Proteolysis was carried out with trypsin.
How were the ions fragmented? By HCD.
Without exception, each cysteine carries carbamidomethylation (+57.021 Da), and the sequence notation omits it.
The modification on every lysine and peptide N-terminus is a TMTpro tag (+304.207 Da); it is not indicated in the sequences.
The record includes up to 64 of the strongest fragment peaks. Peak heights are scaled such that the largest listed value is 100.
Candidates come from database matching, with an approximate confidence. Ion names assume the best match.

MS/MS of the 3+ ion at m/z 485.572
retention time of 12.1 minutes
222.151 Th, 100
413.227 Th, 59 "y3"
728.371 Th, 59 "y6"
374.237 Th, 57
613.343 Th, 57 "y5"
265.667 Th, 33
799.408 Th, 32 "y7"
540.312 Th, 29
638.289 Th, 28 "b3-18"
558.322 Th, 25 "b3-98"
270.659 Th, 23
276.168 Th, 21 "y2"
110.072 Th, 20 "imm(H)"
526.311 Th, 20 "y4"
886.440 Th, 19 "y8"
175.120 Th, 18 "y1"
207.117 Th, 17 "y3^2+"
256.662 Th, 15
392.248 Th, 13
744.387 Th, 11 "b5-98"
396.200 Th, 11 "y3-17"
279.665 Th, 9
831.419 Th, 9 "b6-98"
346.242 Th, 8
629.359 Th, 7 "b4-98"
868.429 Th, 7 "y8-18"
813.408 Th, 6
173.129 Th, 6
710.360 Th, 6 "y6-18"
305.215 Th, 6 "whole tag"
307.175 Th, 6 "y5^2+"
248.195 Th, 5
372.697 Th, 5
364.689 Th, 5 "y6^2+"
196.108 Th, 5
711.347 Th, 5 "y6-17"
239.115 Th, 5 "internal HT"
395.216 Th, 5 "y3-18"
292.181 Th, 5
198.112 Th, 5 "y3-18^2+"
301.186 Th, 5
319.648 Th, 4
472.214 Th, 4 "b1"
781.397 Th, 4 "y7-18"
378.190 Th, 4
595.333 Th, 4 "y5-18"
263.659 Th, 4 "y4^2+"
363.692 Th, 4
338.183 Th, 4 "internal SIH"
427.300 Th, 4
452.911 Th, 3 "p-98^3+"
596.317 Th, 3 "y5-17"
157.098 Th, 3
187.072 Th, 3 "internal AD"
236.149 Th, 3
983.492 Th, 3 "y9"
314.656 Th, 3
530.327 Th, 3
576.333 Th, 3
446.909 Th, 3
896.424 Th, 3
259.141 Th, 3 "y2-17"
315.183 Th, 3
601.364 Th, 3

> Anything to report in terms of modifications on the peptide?
Yes. The peptide carries the following: phosphorylation on S1.

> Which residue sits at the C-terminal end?
R, arginine.

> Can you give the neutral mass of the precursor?
With 1.00728 as the proton mass, (m/z − 1.00728) × 3 = 1453.694 Da.

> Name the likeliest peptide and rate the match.
S[+79.9663]PSADSIHTR - 0.99